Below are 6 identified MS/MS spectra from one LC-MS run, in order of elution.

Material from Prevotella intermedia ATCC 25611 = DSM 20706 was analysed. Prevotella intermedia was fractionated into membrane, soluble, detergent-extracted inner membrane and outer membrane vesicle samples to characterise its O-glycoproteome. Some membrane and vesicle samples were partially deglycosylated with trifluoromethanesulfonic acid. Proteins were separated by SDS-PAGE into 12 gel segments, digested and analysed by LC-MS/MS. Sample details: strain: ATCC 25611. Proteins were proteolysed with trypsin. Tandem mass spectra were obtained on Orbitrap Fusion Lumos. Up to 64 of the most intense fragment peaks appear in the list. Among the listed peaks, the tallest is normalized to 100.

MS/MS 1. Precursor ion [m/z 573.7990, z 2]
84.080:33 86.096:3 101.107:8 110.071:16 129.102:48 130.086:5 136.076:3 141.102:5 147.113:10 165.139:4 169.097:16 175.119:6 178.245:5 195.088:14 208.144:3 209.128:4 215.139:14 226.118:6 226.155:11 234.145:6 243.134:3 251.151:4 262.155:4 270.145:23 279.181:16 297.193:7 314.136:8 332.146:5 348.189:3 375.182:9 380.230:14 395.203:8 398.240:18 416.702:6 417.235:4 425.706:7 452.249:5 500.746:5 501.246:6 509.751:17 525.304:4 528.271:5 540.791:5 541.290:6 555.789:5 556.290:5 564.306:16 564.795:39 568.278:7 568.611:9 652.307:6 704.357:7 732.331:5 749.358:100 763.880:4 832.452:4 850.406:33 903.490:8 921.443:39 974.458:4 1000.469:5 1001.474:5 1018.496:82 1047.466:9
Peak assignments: 175.119 y1 | 652.307 y5 | 749.358 y6 | 375.182 y6²⁺ | 850.406 y7 | 425.706 y7²⁺ | 921.443 y8 | 1018.496 y9 | 509.751 y9²⁺ | 226.155 b2 | 297.193 b3 | 398.240 b4 | 732.331 y6-NH3 | 416.702 y7-H2O²⁺ | 1001.474 y9-NH3 | 500.746 y9-H2O²⁺ | 208.144 b2-H2O | 209.128 b2-NH3 | 279.181 b3-H2O | 380.230 b4-H2O | 101.107 a1 | 564.795 parent-H2O²⁺ | 141.102 internal PA-CO | 169.097 internal PA | 270.145 internal PAT | 84.080 immonium K-NH3 | 136.076 immonium Y | 501.246 y9-H2O²⁺ iso1
Ranking:
- KPATPGYE(me)NR | 85%
Theoretical neutral mass: 1145.5829 Da
Precursor mass error: +0.5 ppm
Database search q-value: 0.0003
Observed mass: 1145.583 Da
Order not shown by the fragments: G6-N9

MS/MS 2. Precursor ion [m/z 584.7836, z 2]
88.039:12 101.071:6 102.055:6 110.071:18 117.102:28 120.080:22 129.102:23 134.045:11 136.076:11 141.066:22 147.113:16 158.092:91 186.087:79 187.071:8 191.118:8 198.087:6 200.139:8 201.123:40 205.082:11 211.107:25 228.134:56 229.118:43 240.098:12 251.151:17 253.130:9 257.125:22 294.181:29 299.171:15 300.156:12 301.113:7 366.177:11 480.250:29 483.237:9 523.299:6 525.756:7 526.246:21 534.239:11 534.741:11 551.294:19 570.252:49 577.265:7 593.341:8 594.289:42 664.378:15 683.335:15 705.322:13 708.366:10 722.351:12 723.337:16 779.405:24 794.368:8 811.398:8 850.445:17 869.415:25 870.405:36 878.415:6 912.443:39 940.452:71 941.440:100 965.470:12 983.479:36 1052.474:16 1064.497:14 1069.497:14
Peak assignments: 134.045 y1 | 205.082 y2 | 570.252 y5 | 683.335 y6 | 811.398 y7 | 912.443 y8 | 983.479 y9 | 186.087 b2 | 257.125 b3 | 187.071 y2-H2O | 794.368 y7-NH3 | 965.470 y9-H2O | 483.237 y9-H2O²⁺ | 240.098 b3-NH3 | 158.092 a2 | 300.156 internal LDA | 366.177 internal HLD | 88.039 immonium D | 101.071 immonium Q | 110.071 immonium H
Ranking:
- NAATQIHLDAD | 99%
Theoretical neutral mass: 1167.5520 Da
Precursor mass error: +0.5 ppm
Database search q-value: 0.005
Observed mass: 1167.553 Da
Specificity: one end was not made by the enzyme
Order not shown by the fragments: N1-A2, H7-D9

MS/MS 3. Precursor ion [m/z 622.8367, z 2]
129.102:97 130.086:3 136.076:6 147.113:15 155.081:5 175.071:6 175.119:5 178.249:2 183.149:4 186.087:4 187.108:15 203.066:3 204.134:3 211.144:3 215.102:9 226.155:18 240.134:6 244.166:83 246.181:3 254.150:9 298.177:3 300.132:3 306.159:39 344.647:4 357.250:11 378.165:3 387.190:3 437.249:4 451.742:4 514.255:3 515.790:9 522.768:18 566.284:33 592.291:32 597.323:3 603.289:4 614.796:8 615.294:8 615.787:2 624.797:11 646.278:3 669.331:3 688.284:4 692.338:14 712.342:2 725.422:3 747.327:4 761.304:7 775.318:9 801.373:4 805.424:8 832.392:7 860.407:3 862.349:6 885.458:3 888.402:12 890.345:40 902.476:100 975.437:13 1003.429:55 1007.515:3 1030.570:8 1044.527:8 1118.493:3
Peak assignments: 175.119 y1 | 306.159 y2 | 692.338 y6 | 805.424 y7 | 902.476 y8 | 451.742 y8²⁺ | 1030.570 y9 | 515.790 y9²⁺ | 215.102 b2 | 885.458 y8-NH3 | 187.108 a2 | 298.177 internal PIS | 387.190 internal SIAD | 597.323 internal PISIAD
Ranking:
- AE(me)KPISIADMR | 90%
Theoretical neutral mass: 1243.6595 Da
Precursor mass error: -0.5 ppm
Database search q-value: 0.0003
Observed mass: 1243.659 Da
Order not shown by the fragments: A1-E2, S6-D9

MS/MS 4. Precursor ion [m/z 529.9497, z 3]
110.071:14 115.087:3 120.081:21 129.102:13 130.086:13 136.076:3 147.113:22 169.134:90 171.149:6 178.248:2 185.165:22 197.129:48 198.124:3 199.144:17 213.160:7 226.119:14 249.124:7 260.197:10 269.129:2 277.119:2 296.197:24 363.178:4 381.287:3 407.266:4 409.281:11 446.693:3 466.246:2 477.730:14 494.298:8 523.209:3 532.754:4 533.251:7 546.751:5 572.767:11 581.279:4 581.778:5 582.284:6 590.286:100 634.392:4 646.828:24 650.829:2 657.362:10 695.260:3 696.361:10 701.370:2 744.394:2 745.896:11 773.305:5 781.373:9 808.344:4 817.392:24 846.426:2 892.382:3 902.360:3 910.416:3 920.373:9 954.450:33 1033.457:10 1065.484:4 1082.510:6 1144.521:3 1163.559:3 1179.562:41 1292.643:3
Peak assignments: 147.113 y1 | 260.197 y2 | 407.266 y3 | 494.298 y4 | 657.362 y5 | 817.392 y6 | 954.450 y7 | 477.730 y7²⁺ | 1082.510 y8 | 1179.562 y9 | 590.286 y9²⁺ | 1292.643 y10 | 646.828 y10²⁺ | 696.361 y11²⁺ | 745.896 y12²⁺ | 197.129 b2 | 296.197 b3 | 409.281 b4 | 634.392 b6 | 466.246 b8²⁺ | 129.102 y1-H2O | 130.086 y1-NH3 | 1065.484 y8-NH3 | 532.754 y8-H2O²⁺ | 533.251 y8-NH3²⁺ | 581.279 y9-H2O²⁺ | 581.778 y9-NH3²⁺ | 1163.559 b10-H2O | 582.284 b10-H2O²⁺ | 169.134 a2 | 381.287 a4 | 171.149 internal VV-CO | 185.165 internal VL-CO | 198.124 internal PQ-CO | 199.144 internal VV | 213.160 internal VL | 226.119 internal PQ | 363.178 internal PQH | 523.209 internal PQHC(cam) | 773.305 internal PQHC(cam)YS | 110.071 immonium H | 120.081 immonium F | 136.076 immonium Y
Ranking:
- PVVLPQHC(cam)YSFLK | 99%
Theoretical neutral mass: 1586.8279 Da
Precursor mass error: -0.4 ppm
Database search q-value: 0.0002
Observed mass: 1586.827 Da
Specificity: one end was not made by the enzyme
Order not shown by the fragments: none

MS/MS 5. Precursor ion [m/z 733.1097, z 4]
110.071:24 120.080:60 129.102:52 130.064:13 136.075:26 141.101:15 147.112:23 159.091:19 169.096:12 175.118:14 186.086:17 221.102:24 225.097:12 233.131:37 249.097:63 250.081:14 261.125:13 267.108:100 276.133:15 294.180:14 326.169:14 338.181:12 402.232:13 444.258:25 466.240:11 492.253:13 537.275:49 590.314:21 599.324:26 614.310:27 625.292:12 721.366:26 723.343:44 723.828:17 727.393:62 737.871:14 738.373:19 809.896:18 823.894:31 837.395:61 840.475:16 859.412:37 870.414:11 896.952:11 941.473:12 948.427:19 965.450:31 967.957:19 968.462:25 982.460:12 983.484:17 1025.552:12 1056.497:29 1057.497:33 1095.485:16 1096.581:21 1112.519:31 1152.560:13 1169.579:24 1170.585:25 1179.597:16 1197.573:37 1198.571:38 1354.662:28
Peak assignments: 175.118 y1 | 338.181 y2 | 466.240 y3 | 537.275 y4 | 837.395 y6 | 965.450 y7 | 1112.519 y8 | 870.414 b8 | 492.253 b9²⁺ | 1096.581 b10 | 599.324 b11²⁺ | 737.871 b14²⁺ | 823.894 b16²⁺ | 859.412 b17²⁺ | 948.427 y7-NH3 | 1095.485 y8-NH3 | 590.314 b11-H2O²⁺ | 110.071 immonium H | 120.080 immonium F | 136.075 immonium Y | 159.091 immonium W | 738.373 b14²⁺ iso1
Ranking:
- AVAQHPHELITYGGN(deam)GAVFQNWAQYR isolated at M+1 | 90%
Theoretical neutral mass: 2927.4103 Da
Observed mass: 2928.410 Da (M+1 peak)
Order not shown by the fragments: A1-E8, Y12-G14, N15-G16, N21-W22

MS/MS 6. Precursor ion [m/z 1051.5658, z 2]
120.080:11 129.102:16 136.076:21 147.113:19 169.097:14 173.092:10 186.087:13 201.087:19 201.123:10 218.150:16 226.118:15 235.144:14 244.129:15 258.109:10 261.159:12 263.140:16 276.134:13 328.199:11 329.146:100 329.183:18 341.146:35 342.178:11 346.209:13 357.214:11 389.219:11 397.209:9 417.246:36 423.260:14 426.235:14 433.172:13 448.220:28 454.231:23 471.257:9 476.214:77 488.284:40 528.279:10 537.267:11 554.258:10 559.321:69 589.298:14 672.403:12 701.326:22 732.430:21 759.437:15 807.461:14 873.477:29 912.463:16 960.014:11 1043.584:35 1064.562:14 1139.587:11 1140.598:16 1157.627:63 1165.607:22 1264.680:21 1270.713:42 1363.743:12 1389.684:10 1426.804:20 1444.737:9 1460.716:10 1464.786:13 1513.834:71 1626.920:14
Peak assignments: 147.113 y1 | 218.150 y2 | 346.209 y3 | 417.246 y4 | 488.284 y5 | 559.321 y6 | 672.403 y7 | 759.437 y8 | 873.477 y9 | 1043.584 y11 | 1157.627 y12 | 1270.713 y13 | 1426.804 y14 | 1513.834 y15 | 1626.920 y16 | 201.087 b2 | 329.146 b3 | 476.214 b4 | 589.298 b5 | 129.102 y1-H2O | 201.123 y2-NH3 | 328.199 y3-H2O | 329.183 y3-NH3 | 471.257 y5-NH3 | 1140.598 y12-NH3 | 173.092 a2 | 448.220 a4 | 226.118 internal SK(fo)-H2O | 244.129 internal SK(fo) | 258.109 internal EQ | 261.159 internal FI | 276.134 internal QF | 342.178 internal AAAQ | 357.214 internal ISK(fo) | 389.219 internal QFI | 120.080 immonium F
Ranking:
- AEQFISK(fo)LNGLNSIAAAQAK | 90%
Theoretical neutral mass: 2101.1168 Da
Precursor mass error: +0.1 ppm
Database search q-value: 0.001
Observed mass: 2101.117 Da
Order not shown by the fragments: A1-E2, G10-L11